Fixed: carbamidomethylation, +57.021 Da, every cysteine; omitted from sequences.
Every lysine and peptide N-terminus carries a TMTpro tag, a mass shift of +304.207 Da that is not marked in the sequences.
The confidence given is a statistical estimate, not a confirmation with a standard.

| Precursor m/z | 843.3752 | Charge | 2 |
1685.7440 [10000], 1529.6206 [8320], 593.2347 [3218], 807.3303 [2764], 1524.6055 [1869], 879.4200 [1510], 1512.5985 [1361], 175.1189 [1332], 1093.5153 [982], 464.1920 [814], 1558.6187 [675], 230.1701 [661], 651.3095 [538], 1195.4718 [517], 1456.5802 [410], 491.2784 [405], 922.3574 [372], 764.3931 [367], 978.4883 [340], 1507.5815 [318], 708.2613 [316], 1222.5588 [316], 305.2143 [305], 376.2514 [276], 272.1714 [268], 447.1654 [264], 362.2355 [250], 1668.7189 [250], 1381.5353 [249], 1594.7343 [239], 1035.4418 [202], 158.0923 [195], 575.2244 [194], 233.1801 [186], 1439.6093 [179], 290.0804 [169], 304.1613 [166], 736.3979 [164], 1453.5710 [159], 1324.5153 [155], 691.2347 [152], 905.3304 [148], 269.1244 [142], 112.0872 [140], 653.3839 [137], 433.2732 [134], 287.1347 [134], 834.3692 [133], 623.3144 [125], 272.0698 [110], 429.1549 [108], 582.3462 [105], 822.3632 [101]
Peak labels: Imm-R-NH3 (112.0872), y1-NH3 (158.0923), y1 (175.1189), y2-NH3 (287.1347), y2 (304.1613), intact tag (305.2143), b1 (362.2355), y3-NH3 (447.1654), y3 (464.1920), b2 (491.2784), y4-H2O (575.2244), y4 (593.2347), a3 (623.3144), b3 (651.3095), y5-NH3 (691.2347), y5 (708.2613), a4 (736.3979), b4 (764.3931), y6 (807.3303), parent-H2O^2 (834.3692), b5 (879.4200), y7-NH3 (905.3304), y7 (922.3574), b6 (978.4883), y8 (1035.4418), b7 (1093.5153), y9 (1195.4718), b8 (1222.5588), y10 (1324.5153), parent (1685.7440)
Proposed peptides: {"GECIDVDECER": "almost certain, 99%"}
Mass error: +0.1 ppm
Explained intensity: 62%
Bond coverage: 10 of 10
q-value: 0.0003
Protein match: Fibrillin-1 (LOC103055890, A0A9F2Q3J5)
Residues: 490-500
Species: Python bivittatus
Observed mass: 1684.736 Da

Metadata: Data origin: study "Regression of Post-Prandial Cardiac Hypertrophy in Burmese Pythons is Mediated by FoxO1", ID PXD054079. Organism: Python bivittatus. Sample details: material: heart ventricle tissue; mixed: pooled feeding timepoints (TMT multiplex). The protease here was trypsin. Instrument: Q Exactive HF-X. The software merged each recognised isotope cluster into one peak at charge 1.